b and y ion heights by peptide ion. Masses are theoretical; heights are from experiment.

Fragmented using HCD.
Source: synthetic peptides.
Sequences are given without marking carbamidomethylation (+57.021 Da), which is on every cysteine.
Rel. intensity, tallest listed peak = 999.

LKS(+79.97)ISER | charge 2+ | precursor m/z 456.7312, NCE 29
400.189 -- 999 y6 2+
671.276 -- 929 y5
504.278 -- 819 y4
242.186 -- 679 b2
391.194 -- 539 y3
175.119 -- 330 y1
304.162 -- 70 y2
799.371 -- 40 y6

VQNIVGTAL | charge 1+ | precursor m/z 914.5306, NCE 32
342.177 -- 999 b3
228.134 -- 799 b2
455.261 -- 380 b4
460.277 -- 40 y5
554.330 -- 40 b5
203.139 -- 30 y2
611.351 -- 20 b6
712.399 -- 20 b7
304.187 -- 10 y3

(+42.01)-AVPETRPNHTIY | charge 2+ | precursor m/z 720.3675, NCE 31
1227.612 -- 999 y10
614.309 -- 739 y10 2+
573.289 -- 400 b10 2+
522.765 -- 260 b9 2+
213.123 -- 230 b2
907.463 -- 180 b8
1001.516 -- 180 y8
1044.522 -- 130 b9
295.165 -- 120 y2
501.262 -- 110 y8 2+
696.367 -- 100 b6
1130.559 -- 100 y9
629.831 -- 70 b11 2+
182.081 -- 60 y1
533.272 -- 50 y4
663.844 -- 50 y11 2+
744.367 -- 40 y6
1145.570 -- 40 b10
900.469 -- 30 y7
310.176 -- 20 b3
396.213 -- 20 y3
793.420 -- 10 b7

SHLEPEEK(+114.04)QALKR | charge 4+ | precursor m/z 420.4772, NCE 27
467.225 -- 999 b4
493.791 -- 500 y7 2+
404.895 -- 490 y9 3+
225.098 -- 480 b2
338.182 -- 460 b3
429.269 -- 310 y6 2+
606.838 -- 280 y9 2+
558.312 -- 210 y8 2+
487.335 -- 180 y4
615.394 -- 140 y5
175.119 -- 120 y1
564.278 -- 120 b5
303.214 -- 100 y2
416.298 -- 100 y3
693.320 -- 80 b6
234.116 -- 50 b4 2+
282.642 -- 30 b5 2+
308.200 -- 30 y5 2+
531.290 -- 30 y12 3+
244.171 -- 20 y4 2+
347.164 -- 20 b6 2+
208.653 -- 10 y3 2+
329.530 -- 10 y7 3+
822.363 -- 10 b7
857.532 -- 10 y6